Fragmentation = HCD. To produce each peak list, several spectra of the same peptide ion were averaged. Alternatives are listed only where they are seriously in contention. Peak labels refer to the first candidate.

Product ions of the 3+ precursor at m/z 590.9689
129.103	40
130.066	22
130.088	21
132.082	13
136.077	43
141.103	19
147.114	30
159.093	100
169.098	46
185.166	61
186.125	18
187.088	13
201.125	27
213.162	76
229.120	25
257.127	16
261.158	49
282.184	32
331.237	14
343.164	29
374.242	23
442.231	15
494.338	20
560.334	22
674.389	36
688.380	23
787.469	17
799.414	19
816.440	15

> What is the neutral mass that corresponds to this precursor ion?
Multiplying (m/z − 1.00728) by 3 gives a neutral mass of 1769.885 Da.

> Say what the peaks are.
129.10  y1-H2O
130.09  y1-NH3
147.11  y1
159.09  Imm-W
201.13  a2
229.12  b2
257.13  int QQ
261.16  y2
343.16  b3
374.24  y3
442.23  b4
688.38  y5
799.41  y6-NH3
816.44  y6

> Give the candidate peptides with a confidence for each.
  VENVQQAWQQWINK: 0.99

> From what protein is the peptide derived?
ATP-dependent RNA helicase HrpA (hrpA, P43329), residues 1237 to 1250.